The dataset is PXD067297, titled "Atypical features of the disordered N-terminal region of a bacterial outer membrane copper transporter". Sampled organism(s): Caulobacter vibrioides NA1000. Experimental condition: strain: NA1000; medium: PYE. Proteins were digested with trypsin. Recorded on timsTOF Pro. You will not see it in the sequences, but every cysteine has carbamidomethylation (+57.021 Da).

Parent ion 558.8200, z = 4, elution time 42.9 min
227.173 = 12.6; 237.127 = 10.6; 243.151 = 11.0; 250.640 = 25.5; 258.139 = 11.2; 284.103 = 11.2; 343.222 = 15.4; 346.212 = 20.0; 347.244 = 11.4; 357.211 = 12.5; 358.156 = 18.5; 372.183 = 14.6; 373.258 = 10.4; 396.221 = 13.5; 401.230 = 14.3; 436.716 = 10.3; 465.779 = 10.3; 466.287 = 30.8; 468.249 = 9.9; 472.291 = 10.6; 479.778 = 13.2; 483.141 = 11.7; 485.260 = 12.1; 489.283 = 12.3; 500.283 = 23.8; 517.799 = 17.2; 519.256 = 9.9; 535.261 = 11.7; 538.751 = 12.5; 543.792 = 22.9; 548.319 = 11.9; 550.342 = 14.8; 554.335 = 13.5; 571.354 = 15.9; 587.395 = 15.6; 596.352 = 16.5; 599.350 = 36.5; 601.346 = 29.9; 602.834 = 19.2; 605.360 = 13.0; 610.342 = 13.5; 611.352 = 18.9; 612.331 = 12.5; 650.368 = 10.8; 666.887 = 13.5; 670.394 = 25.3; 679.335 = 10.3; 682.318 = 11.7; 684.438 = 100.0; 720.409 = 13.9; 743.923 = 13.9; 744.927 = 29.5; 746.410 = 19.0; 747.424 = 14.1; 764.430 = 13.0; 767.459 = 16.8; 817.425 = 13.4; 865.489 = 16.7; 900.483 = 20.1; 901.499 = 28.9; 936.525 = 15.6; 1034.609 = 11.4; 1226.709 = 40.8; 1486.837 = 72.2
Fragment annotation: [(250.64, "b5++"), (396.22, "internal PGLQ"), (489.28, "y9++"), (500.28, "b5+"), (517.80, "y10++"), (571.35, "a6+"), (599.35, "b6+"), (601.35, "y12-H2O++"), (610.34, "y12++"), (666.89, "y13++"), (743.92, "y15++"), (746.41, "b7+"), (900.48, "b9+"), (1034.61, "y10+"), (1486.84, "y15+")]
Candidate: KVNSAVFPGLQGGPLEHVIAAK 0.90
PTMs: none | Theoretical neutral mass: 2231.2426 Da | Explained intensity: 29% | Bonds covered: 7 of 21 | Taxon: Caulobacter vibrioides